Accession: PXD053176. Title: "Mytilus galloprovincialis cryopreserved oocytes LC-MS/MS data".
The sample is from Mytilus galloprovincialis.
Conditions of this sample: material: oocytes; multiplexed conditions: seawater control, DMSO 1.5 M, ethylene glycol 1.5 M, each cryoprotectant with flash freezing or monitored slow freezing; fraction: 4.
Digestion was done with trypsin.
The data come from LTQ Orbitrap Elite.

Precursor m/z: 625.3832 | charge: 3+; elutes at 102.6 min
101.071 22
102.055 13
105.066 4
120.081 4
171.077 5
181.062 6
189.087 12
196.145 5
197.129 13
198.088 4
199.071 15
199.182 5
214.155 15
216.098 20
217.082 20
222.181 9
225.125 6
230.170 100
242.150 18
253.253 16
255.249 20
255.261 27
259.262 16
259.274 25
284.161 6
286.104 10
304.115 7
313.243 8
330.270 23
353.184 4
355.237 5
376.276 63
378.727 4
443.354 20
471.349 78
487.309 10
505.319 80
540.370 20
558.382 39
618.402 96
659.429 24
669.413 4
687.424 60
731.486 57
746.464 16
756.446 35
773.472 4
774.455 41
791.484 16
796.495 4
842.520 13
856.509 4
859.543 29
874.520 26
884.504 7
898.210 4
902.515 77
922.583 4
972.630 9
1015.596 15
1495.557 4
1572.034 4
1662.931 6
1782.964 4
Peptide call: K[TMT6plex]ISESQIQLLEK[TMT6plex]
P(correct): 0.99
Mods: a TMT 6/10/11-plex tag on K1 and a TMT 6/10/11-plex tag on K12; Elemental formula: C78[13C]8H150N18[15N]2O25; Bond coverage: 10 of 11; Observed mass: 1873.128 Da
Assignments:
101.071	immonium Q
102.055	immonium E
189.087	internal SE-CO
198.088	internal SQ-H2O
199.071	internal SE-H2O
214.155	internal QI-CO
216.098	internal SQ
217.082	internal SE
230.170	intact tag
242.150	internal QI
286.104	internal SES-H2O
304.115	internal SES
330.270	a1
355.237	internal IQL
376.276	y1
378.727	b5-H2O++
443.354	a2
471.349	b2
487.309	y2-H2O
505.319	y2
540.370	b3-H2O
558.382	b3
618.402	y3
659.429	a4
669.413	b4-H2O
687.424	b4
731.486	y4
746.464	a5
756.446	b5-H2O
774.455	b5
842.520	y5-NH3
859.543	y5
874.520	a6
884.504	b6-H2O
902.515	b6
972.630	y6
1015.596	b7